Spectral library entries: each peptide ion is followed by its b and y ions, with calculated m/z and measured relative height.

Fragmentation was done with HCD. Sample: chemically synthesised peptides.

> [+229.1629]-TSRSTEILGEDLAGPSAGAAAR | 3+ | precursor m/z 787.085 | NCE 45
175.1190	56.0 (y1)
246.1561	7.0 (y2)
287.6791	5.0 (b3^2)
317.1932	11.0 (y3)
331.2179	10.0 (b1)
350.6905	4.0 (y8^2)
381.7190	5.0 (b5^2)
388.2303	6.0 (y4)
418.2499	4.0 (b2)
445.2518	22.0 (y5)
446.2403	70.0 (b6^2)
502.7823	23.0 (b7^2)
516.2889	19.0 (y6)
559.3243	16.0 (b8^2)
574.3510	5.0 (b3)
587.8351	14.0 (b9^2)
603.3209	34.0 (y7)
652.3564	19.0 (b10^2)
700.3737	33.0 (y8)
709.8699	100.0 (b11^2)
757.3951	65.0 (y9)
766.4119	12.0 (b12^2)
801.9305	7.0 (b13^2)
828.4323	46.0 (y10)
830.4412	13.0 (b14^2)
891.4733	30.0 (b6)
941.5163	32.0 (y11)
986.5129	2.0 (b18^2)
1004.5574	8.0 (b7)
1056.5432	10.0 (y12)
1057.5499	4.0 (b20^2)
1117.6415	3.0 (b8)
1174.6630	6.0 (b9)
1185.5858	2.0 (y13)
1242.6073	14.0 (y14)
1303.7056	5.0 (b10)
1355.6914	5.0 (y15)
1418.7324	21.0 (b11)

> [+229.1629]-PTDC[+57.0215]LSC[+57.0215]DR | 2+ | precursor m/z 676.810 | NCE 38
175.1190	100.0 (y1)
290.1459	5.0 (y2)
428.2707	12.0 (b2)
537.2086	7.0 (y4)
543.2976	63.0 (b3)
650.2927	5.0 (y5)
703.3282	34.0 (b4)
810.3233	68.0 (y6)
816.4123	20.0 (b5)
903.4443	12.0 (b6)
925.3502	10.0 (y7)
1026.3979	6.0 (y8)
1063.4750	4.0 (b7)
1178.5020	30.0 (b8)

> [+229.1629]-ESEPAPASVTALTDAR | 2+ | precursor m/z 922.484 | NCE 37
175.1190	17.0 (y1)
246.1561	100.0 (y2)
359.2128	31.0 (b1)
361.1830	4.0 (y3)
446.2448	25.0 (b2)
462.2307	3.0 (y4)
551.2986	1.0 (y11^2)
575.2874	53.0 (b3)
646.3519	4.0 (y6)
672.3402	13.0 (b4)
743.3773	35.0 (b5)
747.3995	5.0 (y7)
840.4301	1.0 (b6)
846.4680	3.0 (y8)
911.4672	7.0 (b7)
933.5000	4.0 (y9)
998.4992	7.0 (b8)
1004.5371	3.0 (y10)
1097.5676	3.0 (b9)
1101.5898	18.0 (y11)
1172.6270	4.0 (y12)
1198.6154	2.0 (b10)
1269.6797	37.0 (y13)
1382.7365	1.0 (b12)
1398.7223	3.0 (y14)
1485.7544	8.0 (y15)
1598.8112	4.0 (b14)
1669.8483	2.0 (b15)

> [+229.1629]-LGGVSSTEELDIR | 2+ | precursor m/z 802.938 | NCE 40
175.1190	29.0 (y1)
288.2030	100.0 (y2)
343.2543	10.0 (b1)
400.2757	5.0 (b2)
403.2299	2.0 (y3)
457.2972	13.0 (b3)
516.3140	4.0 (y4)
556.3656	10.0 (b4)
643.3976	6.0 (b5)
645.3566	4.0 (y5)
730.4297	4.0 (b6)
831.4774	4.0 (b7)
960.5200	5.0 (b8)
962.4789	1.0 (y8)
1049.5110	2.0 (y9)
1089.5625	5.0 (b9)
1262.6223	3.0 (y12)
1317.6736	5.0 (b11)

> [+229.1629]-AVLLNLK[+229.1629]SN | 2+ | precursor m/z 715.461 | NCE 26
301.2073	40.0 (b1)
400.2757	54.0 (b2)
513.3598	50.0 (b3)
577.3507	27.0 (y3)
605.9180	100.0 (b7^2)
626.4438	45.0 (b4)
649.4340	99.0 (b8^2)
690.4348	22.0 (y4)
740.4868	27.0 (b5)
804.4777	55.0 (y5)
853.5709	25.0 (b6)
917.5618	52.0 (y6)
1030.6458	52.0 (y7)
1129.7142	45.0 (y8)

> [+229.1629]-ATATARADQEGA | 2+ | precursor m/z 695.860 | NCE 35
147.0764	7.0 (y2)
301.2073	10.0 (b1)
401.2426	11.0 (b6^2)
402.2550	16.0 (b2)
436.7612	5.0 (b7^2)
473.2921	10.0 (b3)
494.2747	100.0 (b8^2)
558.3040	10.0 (b9^2)
574.3398	12.0 (b4)
622.8253	15.0 (b10^2)
645.3769	13.0 (b5)
651.3360	7.0 (b11^2)
817.3799	4.0 (y8)
918.4276	6.0 (y9)
987.5421	3.0 (b8)
989.4647	12.0 (y10)
1090.5123	11.0 (y11)